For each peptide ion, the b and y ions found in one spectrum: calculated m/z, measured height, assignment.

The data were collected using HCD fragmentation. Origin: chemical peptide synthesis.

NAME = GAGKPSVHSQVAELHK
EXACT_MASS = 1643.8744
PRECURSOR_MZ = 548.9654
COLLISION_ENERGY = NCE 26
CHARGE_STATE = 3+
147.113|11 <y1>
284.172|5 <y2>
367.701|16 <b8++>
397.256|5 <y3>
411.217|11 <b9++>
456.251|5 <y8++>
475.246|11 <b10++>
524.780|16 <y9++>
597.336|21 <y5>
624.820|21 <b13++>
666.357|100 <y12++>
681.362|16 <b14++>
696.404|11 <y6>
749.892|16 <b15++>
758.915|21 <y14++>
911.495|16 <y8>

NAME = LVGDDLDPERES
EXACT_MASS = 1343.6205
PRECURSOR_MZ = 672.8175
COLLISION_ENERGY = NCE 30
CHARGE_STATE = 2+
106.050|4 <y1>
213.160|37 <b2>
270.181|6 <b3>
385.208|6 <b4>
391.194|6 <y3>
500.235|7 <b5>
616.276|5 <y11++>
617.289|100 <y5>
728.346|6 <b7>
732.316|26 <y6>
845.400|14 <y7>
960.427|15 <y8>
1075.454|7 <y9>
1132.475|96 <y10>
1231.544|8 <y11>

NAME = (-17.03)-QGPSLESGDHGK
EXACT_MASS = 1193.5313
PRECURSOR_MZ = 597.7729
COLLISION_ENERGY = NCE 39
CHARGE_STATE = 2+
147.113|4 <y1>
169.061|3 <b2>
204.134|32 <y2>
266.114|25 <b3>
341.193|100 <y3>
353.146|79 <b4>
456.220|10 <y4>
466.230|4 <b5>
513.242|25 <y5>
513.746|4 <y10++>
595.272|1 <b6>
600.274|79 <y6>
729.316|75 <y7>
842.400|24 <y8>
929.432|17 <y9>

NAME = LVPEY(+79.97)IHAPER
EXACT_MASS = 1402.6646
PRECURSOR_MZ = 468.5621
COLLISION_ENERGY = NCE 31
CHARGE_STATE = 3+
175.119|19 <y1>
213.160|17 <b2>
304.162|2 <y2>
305.159|5 <y5++>
401.214|50 <y3>
472.251|38 <y4>
483.216|15 <y7++>
547.737|16 <y8++>
596.263|100 <y9++>
609.310|30 <y5>
722.394|11 <y6>
965.424|14 <y7>
1094.467|10 <y8>

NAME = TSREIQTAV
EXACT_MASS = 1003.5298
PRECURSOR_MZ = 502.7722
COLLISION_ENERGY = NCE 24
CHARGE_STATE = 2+
118.086|29 <y1>
189.123|51 <y2>
290.171|24 <y3>
345.188|5 <b3>
358.190|17 <b6++>
408.714|79 <b7++>
418.230|8 <y4>
444.233|100 <b8++>
474.231|3 <b4>
587.315|29 <b5>
715.373|86 <b6>
816.421|79 <b7>
887.458|63 <b8>

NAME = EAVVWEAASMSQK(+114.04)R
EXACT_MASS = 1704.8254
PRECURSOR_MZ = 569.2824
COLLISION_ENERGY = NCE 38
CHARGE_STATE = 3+
175.119|40 <y1>
201.087|47 <b2>
300.155|21 <b3>
417.257|15 <y2>
545.315|21 <y3>
632.347|85 <y4>
714.346|5 <b6>
763.388|47 <y5>
850.420|83 <y6>
921.457|59 <y7>
992.494|100 <y8>
1121.537|41 <y9>

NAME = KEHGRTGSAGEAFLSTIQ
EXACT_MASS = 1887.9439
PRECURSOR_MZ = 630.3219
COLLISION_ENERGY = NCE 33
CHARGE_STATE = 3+
147.076|100 <y1>
258.145|2 <b2>
260.160|19 <y2>
395.204|1 <b3>
427.217|1 <b8++>
491.247|1 <b10++>
555.768|10 <b11++>
591.286|47 <b12++>
664.821|67 <b13++>
721.363|30 <b14++>
764.879|7 <b15++>
815.403|9 <b16++>
816.410|3 <y16++>
853.427|1 <b8>
871.945|3 <b17++>
924.465|1 <b9>
1110.529|1 <b11>
1181.566|2 <b12>

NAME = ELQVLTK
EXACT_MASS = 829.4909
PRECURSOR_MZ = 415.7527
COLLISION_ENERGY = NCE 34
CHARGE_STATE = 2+
147.113|50 <y1>
243.134|3 <b2>
248.160|100 <y2>
361.245|63 <y3>
371.193|2 <b3>
460.313|39 <y4>
588.372|21 <y5>
701.456|1 <y6>

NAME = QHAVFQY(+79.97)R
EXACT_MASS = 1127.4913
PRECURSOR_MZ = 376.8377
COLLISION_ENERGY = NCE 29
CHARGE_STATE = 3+
175.119|41 <y1>
266.125|27 <b2>
337.162|56 <b3>
347.141|3 <y4++>
418.149|100 <y2>
436.230|34 <b4>
546.207|65 <y3>
693.276|19 <y4>

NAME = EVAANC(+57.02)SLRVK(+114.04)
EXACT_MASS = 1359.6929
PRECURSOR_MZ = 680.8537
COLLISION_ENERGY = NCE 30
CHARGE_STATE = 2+
229.118|38 <b2>
261.156|37 <y1>
300.155|29 <b3>
360.224|27 <y2>
371.193|7 <b4>
438.740|7 <y6++>
485.235|4 <b5>
495.761|15 <y7++>
516.325|35 <y3>
531.280|10 <y8++>
566.798|23 <y9++>
616.332|1 <y10++>
629.409|22 <y4>
645.266|2 <b6>
716.441|62 <y5>
876.472|72 <y6>
990.515|100 <y7>
1001.483|17 <b9>
1061.552|63 <y8>
1100.552|9 <b10>
1132.589|71 <y9>

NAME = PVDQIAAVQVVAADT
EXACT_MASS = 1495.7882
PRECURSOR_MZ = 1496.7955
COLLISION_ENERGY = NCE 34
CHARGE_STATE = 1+
197.128|17 <b2>
312.155|44 <b3>
440.214|100 <b4>
553.298|64 <b5>
624.335|56 <b6>
695.372|67 <b7>
794.441|31 <b8>
922.499|21 <b9>
1021.568|8 <b10>